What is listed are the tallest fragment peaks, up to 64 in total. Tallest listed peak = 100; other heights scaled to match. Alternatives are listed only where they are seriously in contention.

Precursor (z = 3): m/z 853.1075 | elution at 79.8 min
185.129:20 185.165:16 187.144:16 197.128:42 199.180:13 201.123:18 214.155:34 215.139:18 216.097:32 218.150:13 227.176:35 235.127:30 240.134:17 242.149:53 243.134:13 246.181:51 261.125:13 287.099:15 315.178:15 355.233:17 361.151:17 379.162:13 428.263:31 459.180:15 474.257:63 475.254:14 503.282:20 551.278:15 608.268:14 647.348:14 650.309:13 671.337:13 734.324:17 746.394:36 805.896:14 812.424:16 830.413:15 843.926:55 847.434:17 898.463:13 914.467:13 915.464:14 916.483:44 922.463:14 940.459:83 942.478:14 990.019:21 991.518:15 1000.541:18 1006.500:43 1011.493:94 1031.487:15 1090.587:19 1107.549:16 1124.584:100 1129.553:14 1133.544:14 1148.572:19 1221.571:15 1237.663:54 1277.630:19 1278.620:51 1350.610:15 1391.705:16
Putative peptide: YSQSLAITAGNDVIIAGGWHAADVK, probability 0.90
PTMs: none; Formula: C114H177N31O36; Mass error: +1.3 ppm; Intensity explained: 37%; Cleavages seen: 11 of 24; Protein: Lipoprotein (MXAN_1689, Q1DBN2); Protein positions: 180-204; Neutral mass: 2556.301 Da; Order not fixed by the main ion series: Y1-Q3, S4-L5, I7-T8, A9-D12, G17-H20, A21-D23, V24-K25
Interpreted peaks: 242.149 internal IAG; 246.181 y2+; 287.099 internal GND; 355.233 internal IIAG; 361.151 b3-H2O+; 379.162 b3+; 503.282 y5+; 650.309 b6+; 847.434 y17++; 922.463 y9-H2O+; 940.459 y9+; 990.019 y20++; 1011.493 y10+; 1107.549 y11-NH3+; 1124.584 y11+; 1221.571 b12+; 1237.663 y12+

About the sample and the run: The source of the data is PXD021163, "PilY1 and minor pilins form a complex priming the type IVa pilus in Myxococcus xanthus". Taxonomy: Myxococcus xanthus DK 1622. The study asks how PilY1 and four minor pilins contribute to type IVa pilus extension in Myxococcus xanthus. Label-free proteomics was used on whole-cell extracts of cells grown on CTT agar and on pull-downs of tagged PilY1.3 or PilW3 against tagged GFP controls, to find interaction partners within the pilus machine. Proteins were cut into peptides with trypsin. Measurements were performed with Q Exactive as the instrument.